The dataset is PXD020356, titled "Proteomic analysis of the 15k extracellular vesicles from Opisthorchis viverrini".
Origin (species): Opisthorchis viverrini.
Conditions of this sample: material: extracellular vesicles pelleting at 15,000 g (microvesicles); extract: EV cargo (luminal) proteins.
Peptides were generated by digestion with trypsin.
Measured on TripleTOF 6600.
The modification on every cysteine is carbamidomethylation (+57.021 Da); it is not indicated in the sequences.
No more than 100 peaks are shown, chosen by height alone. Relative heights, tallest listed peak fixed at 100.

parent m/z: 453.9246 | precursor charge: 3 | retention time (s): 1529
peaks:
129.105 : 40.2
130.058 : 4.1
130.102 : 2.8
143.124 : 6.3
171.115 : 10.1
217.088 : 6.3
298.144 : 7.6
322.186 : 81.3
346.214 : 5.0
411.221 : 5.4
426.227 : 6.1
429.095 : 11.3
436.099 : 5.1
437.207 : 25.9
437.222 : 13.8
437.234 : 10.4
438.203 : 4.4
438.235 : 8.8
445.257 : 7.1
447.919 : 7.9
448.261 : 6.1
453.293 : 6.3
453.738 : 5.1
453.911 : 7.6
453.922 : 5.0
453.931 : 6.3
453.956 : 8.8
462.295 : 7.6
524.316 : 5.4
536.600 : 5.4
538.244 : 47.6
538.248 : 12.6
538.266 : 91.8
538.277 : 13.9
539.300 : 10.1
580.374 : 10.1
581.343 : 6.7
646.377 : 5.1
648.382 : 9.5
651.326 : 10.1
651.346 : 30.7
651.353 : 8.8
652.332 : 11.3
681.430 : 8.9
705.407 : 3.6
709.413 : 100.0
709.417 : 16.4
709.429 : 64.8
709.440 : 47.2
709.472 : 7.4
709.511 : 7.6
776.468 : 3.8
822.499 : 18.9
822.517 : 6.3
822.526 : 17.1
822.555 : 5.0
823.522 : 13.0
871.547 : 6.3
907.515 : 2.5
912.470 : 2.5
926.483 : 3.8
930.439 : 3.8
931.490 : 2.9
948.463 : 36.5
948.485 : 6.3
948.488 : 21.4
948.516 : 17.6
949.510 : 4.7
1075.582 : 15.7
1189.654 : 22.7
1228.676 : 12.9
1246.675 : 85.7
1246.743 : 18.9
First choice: LGLKPAEITDFR - confident
Calculated mass: 1358.7558 Da; Precursor neutral mass: 1358.752 Da
Peak identities: y4 at 538.27; y11 at 1246.68; y2 at 322.19; b7 at 709.43; y5 at 651.35; y3 at 437.21; y10 at 1189.65; y11-H2O at 1228.68; b2 at 171.12; b6 at 580.37; a7 at 681.43; precursor-H2O^3+ at 447.92; y8 at 948.49; b8 at 822.52; PAEI internal at 411.22; b7-H2O^2+ at 346.21